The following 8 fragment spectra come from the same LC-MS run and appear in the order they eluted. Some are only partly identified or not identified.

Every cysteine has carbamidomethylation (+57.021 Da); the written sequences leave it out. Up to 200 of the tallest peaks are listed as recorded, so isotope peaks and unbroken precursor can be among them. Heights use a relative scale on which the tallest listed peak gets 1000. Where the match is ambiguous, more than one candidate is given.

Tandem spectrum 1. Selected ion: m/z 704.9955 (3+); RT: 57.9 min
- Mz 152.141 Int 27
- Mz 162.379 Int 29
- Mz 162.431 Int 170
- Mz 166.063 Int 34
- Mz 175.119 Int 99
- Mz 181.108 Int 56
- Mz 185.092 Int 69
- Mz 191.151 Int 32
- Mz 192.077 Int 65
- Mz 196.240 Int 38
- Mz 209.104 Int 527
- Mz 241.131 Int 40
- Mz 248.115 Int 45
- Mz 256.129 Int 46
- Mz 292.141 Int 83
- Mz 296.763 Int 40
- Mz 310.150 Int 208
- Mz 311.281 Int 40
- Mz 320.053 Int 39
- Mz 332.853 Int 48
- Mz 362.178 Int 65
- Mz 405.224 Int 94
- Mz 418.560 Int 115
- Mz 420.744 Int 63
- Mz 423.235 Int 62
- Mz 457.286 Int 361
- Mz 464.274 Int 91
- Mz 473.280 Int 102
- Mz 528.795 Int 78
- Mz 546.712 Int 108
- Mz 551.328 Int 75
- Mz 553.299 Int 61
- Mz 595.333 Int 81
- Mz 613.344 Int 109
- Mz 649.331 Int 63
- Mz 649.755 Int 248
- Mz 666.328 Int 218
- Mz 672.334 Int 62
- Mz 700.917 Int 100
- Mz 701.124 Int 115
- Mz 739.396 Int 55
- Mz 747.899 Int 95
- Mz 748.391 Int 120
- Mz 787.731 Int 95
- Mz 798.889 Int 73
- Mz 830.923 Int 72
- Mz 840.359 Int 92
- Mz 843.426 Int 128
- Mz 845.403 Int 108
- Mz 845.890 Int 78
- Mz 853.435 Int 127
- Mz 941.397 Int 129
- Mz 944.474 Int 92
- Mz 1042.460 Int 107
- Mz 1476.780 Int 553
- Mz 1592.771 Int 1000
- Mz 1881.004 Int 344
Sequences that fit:
#1 AHTLPATVS(+79.97)LTTESS(+79.97)PGKR 55%
#2 AHTLPAT(+79.97)VSLTTESS(+79.97)PGKR 35%
#3 AHTLPATVS(+79.97)LTTES(+79.97)SPGKR 5%
Labelled peaks (best match): y(1) = 175.119; a(2) = 181.108; b(2) = 209.104; b(3)-H2O = 292.141; b(3) = 310.150; b(4)-H2O = 405.224; b(4) = 423.235; y(4) = 457.286; y(6)-H3PO4 = 613.344; p-H3PO4^3+ = 672.334; y(7) = 840.359; y(8)-H3PO4 = 843.426; y(15)^2+ = 845.890; y(16)-H3PO4^2+ = 853.435; y(8) = 941.397; y(9)-H3PO4 = 944.474; y(9) = 1042.460; y(15)-H3PO4 = 1592.771

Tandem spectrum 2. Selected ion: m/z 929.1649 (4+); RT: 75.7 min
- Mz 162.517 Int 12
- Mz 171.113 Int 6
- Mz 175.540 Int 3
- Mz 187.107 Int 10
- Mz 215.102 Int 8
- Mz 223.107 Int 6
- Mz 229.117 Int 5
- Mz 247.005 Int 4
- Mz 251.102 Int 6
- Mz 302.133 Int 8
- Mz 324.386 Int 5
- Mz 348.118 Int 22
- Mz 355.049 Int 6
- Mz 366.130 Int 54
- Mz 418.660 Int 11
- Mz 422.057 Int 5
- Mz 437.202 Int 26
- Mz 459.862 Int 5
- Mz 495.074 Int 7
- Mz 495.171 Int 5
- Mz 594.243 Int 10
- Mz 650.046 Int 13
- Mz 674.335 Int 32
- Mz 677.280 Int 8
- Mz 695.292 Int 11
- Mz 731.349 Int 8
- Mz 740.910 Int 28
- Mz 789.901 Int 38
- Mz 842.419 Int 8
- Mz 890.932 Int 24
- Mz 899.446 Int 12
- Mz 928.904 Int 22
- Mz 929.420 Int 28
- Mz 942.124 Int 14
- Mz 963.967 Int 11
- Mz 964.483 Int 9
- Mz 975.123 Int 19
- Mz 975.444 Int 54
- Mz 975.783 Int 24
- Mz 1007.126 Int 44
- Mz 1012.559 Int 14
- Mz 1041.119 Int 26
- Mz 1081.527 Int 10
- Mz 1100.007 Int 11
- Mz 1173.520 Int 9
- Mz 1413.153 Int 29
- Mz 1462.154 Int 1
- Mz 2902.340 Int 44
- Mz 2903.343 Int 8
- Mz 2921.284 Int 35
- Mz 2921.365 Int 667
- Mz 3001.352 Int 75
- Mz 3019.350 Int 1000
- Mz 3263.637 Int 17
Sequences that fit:
#1 YSDVETPPSATGYSYAEDSDSGVRS(+79.97)PLKHSFQR 65%
#2 YSDVETPPSATGYSYAEDSDS(+79.97)GVRSPLKHSFQR 25%
Source protein: Alpha-adducin (LOC113080775, A0A6P6NI14)
Labelled peaks (best match): internal-DV-CO = 187.107; internal-DV = 215.102; a(2) = 223.107; internal-VE = 229.117; b(2) = 251.102; internal-SDV = 302.133; b(3)-H2O = 348.118; b(3) = 366.130; b(5) = 594.243; y(5) = 674.335; b(6)-H2O = 677.280; b(6) = 695.292; y(13)-H3PO4^2+ = 740.910; y(13)^2+ = 789.901; y(15)^2+ = 890.932; y(16)-H3PO4^2+ = 899.446; y(17)-H3PO4^2+ = 963.967; y(27)^3+ = 1007.126; y(8) = 1012.559; y(20)^2+ = 1173.520; y(25)^2+ = 1413.153; y(27)-H3PO4 = 2921.365; y(27)-H2O = 3001.352; y(27) = 3019.350

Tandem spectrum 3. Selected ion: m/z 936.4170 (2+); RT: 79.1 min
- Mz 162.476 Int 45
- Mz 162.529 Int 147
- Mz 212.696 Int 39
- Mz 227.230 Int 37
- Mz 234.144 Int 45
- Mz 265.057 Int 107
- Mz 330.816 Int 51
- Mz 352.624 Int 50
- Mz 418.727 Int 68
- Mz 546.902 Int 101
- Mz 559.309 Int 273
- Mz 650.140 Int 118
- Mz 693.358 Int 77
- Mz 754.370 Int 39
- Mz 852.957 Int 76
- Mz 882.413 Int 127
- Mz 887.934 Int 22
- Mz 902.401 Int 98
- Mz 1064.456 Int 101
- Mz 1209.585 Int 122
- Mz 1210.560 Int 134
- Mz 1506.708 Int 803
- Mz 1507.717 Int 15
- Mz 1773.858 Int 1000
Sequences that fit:
#1 S(+79.97)PTPLSGAQACYPEVSK 90%
Source protein: Microtubule-associated protein 1B-like isoform X1 (LOC113066880, A0A6P6ME03)
Labelled peaks: y(2) = 234.144; b(2) = 265.057; y(5) = 559.309; b(8)-H3PO4 = 693.358; y(7) = 882.413; y(9)-NH3 = 1064.456; y(14) = 1506.708; y(14) isotope = 1507.717

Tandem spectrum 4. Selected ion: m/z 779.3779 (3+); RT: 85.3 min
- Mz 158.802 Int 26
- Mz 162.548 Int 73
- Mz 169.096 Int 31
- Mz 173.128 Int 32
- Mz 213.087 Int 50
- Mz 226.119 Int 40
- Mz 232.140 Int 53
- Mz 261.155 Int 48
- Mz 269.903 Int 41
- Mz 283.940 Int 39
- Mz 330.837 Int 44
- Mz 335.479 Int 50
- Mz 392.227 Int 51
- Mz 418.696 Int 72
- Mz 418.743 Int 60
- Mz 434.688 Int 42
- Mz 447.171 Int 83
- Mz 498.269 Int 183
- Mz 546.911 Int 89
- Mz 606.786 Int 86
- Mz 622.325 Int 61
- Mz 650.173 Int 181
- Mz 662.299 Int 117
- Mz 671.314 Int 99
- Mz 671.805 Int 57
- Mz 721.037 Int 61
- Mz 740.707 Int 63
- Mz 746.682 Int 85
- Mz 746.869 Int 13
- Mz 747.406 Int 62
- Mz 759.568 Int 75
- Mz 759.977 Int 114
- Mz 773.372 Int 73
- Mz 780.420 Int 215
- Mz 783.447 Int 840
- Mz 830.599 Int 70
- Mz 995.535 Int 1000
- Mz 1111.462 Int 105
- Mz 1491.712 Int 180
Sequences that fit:
#1 KRSSGELSDSLT(+79.97)PDPNNLLGR 15%
#2 KRSSGELSDS(+79.97)LTPDPNNLLGR 15%
#3 KRSSGELS(+79.97)DSLTPDPNNLLGR 10%
#4 KRSS(+79.97)GELSDSLTPDPNNLLGR 10%
Labelled peaks (best match): internal-PD = 213.087; y(2) = 232.140; y(7)^2+ = 392.227; y(9)^2+ = 498.269; b(12)-H3PO4^2+ = 622.325; b(12)-H2O^2+ = 662.299; b(12)^2+ = 671.314; p-H2O^3+ = 773.372; y(7) = 783.447; y(9) = 995.535; y(13) = 1491.712

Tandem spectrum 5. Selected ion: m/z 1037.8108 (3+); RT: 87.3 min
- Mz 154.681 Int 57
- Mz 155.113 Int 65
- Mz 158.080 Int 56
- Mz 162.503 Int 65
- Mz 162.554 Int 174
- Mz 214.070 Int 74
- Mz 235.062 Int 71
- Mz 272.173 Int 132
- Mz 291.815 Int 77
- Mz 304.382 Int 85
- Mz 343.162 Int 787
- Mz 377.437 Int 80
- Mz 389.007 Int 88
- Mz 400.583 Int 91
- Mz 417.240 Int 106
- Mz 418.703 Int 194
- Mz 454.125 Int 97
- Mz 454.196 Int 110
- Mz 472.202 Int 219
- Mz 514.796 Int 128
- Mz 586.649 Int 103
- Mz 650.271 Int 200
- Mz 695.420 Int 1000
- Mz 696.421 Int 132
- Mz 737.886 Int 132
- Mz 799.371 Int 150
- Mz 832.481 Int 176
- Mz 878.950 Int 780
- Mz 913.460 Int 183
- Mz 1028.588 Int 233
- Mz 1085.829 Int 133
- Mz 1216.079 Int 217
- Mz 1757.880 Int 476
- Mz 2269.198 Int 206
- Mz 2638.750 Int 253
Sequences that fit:
#1 INDLEGGQM(+15.99)DVS(+79.97)PGQTTDEPVHPVNIPR 90%
Source protein: Unconventional myosin-Va (LOC113118553, A0A6P6RCU3)
Labelled peaks: y(2) = 272.173; b(3) = 343.162; internal-NDLE = 472.202; y(9)^2+ = 514.796; y(6) = 695.420; y(6) isotope = 696.421; y(13)^2+ = 737.886; y(7) = 832.481; y(16)^2+ = 878.950; y(17)-H3PO4^2+ = 913.460; y(9) = 1028.588

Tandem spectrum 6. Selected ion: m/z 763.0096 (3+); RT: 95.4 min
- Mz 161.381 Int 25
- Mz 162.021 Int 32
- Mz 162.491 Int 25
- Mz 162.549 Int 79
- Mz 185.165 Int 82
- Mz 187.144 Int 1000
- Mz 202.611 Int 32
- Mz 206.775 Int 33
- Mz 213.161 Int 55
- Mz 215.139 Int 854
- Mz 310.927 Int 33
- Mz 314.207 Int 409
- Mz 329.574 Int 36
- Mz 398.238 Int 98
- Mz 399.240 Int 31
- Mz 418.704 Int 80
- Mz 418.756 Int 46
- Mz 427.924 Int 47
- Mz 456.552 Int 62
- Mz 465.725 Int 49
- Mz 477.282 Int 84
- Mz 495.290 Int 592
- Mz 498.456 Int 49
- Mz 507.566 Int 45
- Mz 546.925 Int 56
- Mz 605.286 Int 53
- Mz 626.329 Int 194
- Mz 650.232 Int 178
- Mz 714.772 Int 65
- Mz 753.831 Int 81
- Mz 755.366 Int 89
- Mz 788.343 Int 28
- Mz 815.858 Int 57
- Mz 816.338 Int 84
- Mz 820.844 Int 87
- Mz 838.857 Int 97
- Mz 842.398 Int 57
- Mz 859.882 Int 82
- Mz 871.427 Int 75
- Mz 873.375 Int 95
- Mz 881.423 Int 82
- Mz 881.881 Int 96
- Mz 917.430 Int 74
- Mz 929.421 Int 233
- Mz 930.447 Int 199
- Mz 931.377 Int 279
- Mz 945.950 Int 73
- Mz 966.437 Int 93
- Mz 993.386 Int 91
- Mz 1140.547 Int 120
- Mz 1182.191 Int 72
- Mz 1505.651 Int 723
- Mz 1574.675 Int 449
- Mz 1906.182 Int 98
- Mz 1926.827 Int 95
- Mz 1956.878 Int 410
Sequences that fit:
#1 TLVLSTS(+79.97)PTS(+79.97)PCKEMPPGPK 40%
#2 TLVLS(+79.97)TSPTS(+79.97)PCKEMPPGPK 35%
#3 TLVLST(+79.97)SPTS(+79.97)PCKEMPPGPK 10%
#4 TLVLSTSPT(+79.97)S(+79.97)PCKEMPPGPK 5%
Labelled peaks (best match): internal-LV-CO = 185.165; a(2) = 187.144; internal-LV = 213.161; b(2) = 215.139; b(3) = 314.207; y(4) = 398.238; y(4) isotope = 399.240; y(5) = 495.290; y(11)-H3PO4^2+ = 605.286; y(6) = 626.329; y(7) = 755.366; y(16)-H3PO4^2+ = 881.881; y(10) = 1140.547; y(13) = 1505.651; y(14)-H3PO4 = 1574.675

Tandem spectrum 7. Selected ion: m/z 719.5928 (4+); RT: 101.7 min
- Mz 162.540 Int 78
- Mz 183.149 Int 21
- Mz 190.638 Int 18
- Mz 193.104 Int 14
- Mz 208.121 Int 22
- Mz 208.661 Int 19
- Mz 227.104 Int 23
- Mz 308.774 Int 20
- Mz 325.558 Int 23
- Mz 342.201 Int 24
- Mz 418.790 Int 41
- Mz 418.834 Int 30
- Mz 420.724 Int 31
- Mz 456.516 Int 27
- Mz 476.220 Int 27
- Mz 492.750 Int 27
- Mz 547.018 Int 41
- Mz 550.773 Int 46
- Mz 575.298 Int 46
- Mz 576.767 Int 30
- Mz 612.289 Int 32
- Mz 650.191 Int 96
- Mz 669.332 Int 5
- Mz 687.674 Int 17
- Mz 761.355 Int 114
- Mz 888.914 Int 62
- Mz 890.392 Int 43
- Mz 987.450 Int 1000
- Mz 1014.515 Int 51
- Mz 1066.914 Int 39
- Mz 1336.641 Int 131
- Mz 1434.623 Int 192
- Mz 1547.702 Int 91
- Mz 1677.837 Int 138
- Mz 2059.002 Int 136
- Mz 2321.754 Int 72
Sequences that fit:
#1 IPMNKS(+79.97)HNDFVAILDLPEGEHQYK 90%
Source protein: 5'-AMP-activated protein kinase subunit beta-2-like (LOC113111580, A0A6P6QG17)
Labelled peaks: a(2) = 183.149; internal-PE = 227.104; internal-ILD = 342.201; y(9)^2+ = 550.773; y(4) = 575.298; y(6) = 761.355; y(7) = 890.392; y(8) = 987.450; b(12)-H3PO4 = 1336.641; b(12) = 1434.623; b(13) = 1547.702; b(15)-H3PO4 = 1677.837

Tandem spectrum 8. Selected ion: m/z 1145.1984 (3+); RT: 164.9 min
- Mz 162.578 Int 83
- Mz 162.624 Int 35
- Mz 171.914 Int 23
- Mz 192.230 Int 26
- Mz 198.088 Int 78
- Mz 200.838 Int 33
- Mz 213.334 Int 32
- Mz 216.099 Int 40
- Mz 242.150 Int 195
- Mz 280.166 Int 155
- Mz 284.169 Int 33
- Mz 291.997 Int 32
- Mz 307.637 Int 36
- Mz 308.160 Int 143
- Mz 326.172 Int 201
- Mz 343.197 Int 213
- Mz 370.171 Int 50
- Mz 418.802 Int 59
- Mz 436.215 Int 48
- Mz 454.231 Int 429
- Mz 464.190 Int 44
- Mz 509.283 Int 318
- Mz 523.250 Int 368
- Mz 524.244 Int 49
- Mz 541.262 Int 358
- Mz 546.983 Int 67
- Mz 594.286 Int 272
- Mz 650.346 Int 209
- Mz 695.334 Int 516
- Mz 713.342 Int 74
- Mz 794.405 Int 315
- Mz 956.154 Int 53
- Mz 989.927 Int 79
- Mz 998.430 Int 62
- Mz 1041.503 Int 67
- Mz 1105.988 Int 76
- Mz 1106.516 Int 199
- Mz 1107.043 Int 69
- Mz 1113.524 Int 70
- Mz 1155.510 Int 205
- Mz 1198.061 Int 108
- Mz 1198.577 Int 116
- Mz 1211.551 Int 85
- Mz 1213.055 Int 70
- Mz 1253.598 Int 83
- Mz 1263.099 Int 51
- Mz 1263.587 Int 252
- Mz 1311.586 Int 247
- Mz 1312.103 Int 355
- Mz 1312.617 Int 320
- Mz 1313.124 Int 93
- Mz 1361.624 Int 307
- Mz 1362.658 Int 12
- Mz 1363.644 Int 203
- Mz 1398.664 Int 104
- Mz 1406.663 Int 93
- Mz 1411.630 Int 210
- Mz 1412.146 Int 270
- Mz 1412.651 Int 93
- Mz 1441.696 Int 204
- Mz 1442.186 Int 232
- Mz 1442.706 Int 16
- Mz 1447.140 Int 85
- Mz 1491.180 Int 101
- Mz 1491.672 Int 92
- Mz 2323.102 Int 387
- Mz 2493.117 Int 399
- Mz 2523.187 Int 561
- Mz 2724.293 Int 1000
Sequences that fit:
#1 (-17.03)-QTLQSATVEAIEAIETDEDGEAIRGFS(+79.97)PQHK 90%
Source protein: Serine/threonine-protein phosphatase (LOC113038475, A0A6P6IVG8)
Labelled peaks: internal-QS-H2O = 198.088; internal-QS = 216.099; internal-LQ = 242.150; y(2) = 284.169; b(3)-H2O = 308.160; b(3) = 326.172; internal-TLQ = 343.197; b(4)-H2O = 436.215; b(4) = 454.231; y(4) = 509.283; b(5)-H2O = 523.250; b(5)-NH3 = 524.244; b(5) = 541.262; b(6)-H2O = 594.286; b(7)-H2O = 695.334; b(7) = 713.342; b(8)-H2O = 794.405; y(17)-NH3^2+ = 989.927; y(17)^2+ = 998.430; y(19)-H3PO4^2+ = 1041.503; y(22)-H3PO4^2+ = 1198.061; y(21)^2+ = 1211.551; y(23)^2+ = 1311.586; y(25)-H3PO4^2+ = 1362.658; y(12) = 1406.663; y(25)^2+ = 1411.630; y(27)-H3PO4^2+ = 1441.696; y(27)-H3PO4^2+ isotope = 1442.186; y(26)^2+ = 1447.140; y(22) = 2493.117; y(25)-H3PO4 = 2724.293

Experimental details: The origin of the sample is Carassius carassius. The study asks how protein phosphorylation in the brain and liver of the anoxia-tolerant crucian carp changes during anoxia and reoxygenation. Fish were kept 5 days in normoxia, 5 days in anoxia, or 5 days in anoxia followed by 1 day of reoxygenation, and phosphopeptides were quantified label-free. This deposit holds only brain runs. The peptides result from digestion with trypsin. The mass spectrometer was Q Exactive.